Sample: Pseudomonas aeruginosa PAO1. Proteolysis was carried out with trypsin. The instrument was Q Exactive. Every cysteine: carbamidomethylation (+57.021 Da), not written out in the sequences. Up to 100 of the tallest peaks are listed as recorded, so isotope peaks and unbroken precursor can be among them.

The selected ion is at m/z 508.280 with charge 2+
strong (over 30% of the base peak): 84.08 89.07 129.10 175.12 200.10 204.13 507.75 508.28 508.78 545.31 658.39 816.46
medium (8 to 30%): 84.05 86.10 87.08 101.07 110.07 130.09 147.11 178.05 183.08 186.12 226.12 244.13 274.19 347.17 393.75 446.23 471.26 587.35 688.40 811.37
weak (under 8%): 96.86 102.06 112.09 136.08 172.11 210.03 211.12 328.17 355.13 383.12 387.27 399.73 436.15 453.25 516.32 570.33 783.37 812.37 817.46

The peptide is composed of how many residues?
Number of residues: 9.

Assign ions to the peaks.
y1 (175.12) | y2 (274.19) | y3 (387.27) | y4 (516.32) | y5 (587.35) | y6 (688.40) | y7 (816.46) | b2 (200.10) | b3 (328.17) | y5-NH3 (570.33) | y7-H2O 2+ (399.73) | b2-NH3 (183.08) | a2 (172.11) | prec 2+ (508.28) | E-H2O immonium (84.05) | L/I immonium (86.10) | Q immonium (101.07) | E immonium (102.06) | R-NH3 immonium (112.09) | prec 2+ isotope (508.78) | y7 isotope (817.46)

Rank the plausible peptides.
AQQTAELVR
Chance of being right: 0.99